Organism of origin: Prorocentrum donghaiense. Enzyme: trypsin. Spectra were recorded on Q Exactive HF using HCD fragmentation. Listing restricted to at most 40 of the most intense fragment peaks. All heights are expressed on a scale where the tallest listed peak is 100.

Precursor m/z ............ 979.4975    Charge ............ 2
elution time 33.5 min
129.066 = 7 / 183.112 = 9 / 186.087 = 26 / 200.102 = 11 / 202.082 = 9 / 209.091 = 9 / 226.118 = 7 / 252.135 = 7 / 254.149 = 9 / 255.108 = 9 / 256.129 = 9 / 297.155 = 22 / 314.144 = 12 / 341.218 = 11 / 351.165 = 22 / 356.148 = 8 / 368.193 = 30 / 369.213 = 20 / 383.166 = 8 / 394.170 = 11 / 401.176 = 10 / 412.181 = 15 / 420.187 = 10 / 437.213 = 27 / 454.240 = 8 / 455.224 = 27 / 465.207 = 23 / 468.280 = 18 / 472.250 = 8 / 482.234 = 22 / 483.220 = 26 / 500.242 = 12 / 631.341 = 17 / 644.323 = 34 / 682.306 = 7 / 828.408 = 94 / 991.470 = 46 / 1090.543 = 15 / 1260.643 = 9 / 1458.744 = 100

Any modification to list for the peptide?
No reportable modification.

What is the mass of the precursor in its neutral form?
1956.980 Da, i.e. (m/z − 1.00728) × 2.

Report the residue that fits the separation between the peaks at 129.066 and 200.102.
Measured gap 71.036 versus residue mass 71.037: a match to alanine (A).

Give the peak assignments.
644.323,y6
828.408,y8
991.470,y9
1090.543,y10
1260.643,y12
1458.744,y14
129.066,b2
200.102,b3
314.144,b4
401.176,b5
500.242,b6
383.166,b5-H2O
482.234,b6-H2O
483.220,b6-NH3
472.250,a6
186.087,internal-AN
202.082,internal-NS
256.129,internal-PTG
369.213,internal-PTGL
468.280,internal-PTGLV
631.341,internal-PTGLVY

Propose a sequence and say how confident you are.
GAANSVPTGLVYPSPEEAAK [0.99]

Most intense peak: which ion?
m/z 1458.744 is assigned as y14, that is, the last 14 residues (PTGLVYPSPEEAAK), charge 1+.

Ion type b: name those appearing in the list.
b2, b3, b4, b5 and b6.

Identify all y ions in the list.
y6, y8, y9, y10, y12 and y14.

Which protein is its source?
Phosphoribulokinase, chloroplastic (PCOR1329_LOCUS14965, A0ABN9QVW8, Prorocentrum cordatum), residues 878 to 897; it is shared, with other genes numbering 6.